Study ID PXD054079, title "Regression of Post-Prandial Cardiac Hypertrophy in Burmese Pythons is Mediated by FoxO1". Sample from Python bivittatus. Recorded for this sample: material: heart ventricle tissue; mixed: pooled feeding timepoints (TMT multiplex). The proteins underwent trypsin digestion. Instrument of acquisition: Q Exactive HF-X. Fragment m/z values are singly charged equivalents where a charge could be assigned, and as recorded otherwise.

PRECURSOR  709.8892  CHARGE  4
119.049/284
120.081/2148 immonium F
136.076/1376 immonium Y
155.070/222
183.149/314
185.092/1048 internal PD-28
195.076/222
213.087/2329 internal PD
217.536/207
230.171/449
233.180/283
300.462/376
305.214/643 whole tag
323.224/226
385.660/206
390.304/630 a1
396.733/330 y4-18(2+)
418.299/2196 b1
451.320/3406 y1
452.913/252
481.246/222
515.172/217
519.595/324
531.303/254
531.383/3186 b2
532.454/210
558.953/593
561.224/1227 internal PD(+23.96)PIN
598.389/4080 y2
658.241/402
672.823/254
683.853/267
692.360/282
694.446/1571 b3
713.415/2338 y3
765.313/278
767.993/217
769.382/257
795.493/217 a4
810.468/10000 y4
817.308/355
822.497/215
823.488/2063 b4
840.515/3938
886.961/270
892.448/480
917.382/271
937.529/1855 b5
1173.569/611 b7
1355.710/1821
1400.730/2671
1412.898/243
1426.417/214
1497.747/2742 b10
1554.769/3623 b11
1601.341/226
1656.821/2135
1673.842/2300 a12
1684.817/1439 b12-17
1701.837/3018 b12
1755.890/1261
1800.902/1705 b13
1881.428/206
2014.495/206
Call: (+304.21)-IIYENPDPINGFVLLPDFK(+304.21) and an aluminium ion in place of three protons (+23.958 Da), position not fixed by the fragments 0.90
Observed mass: 2835.528 Da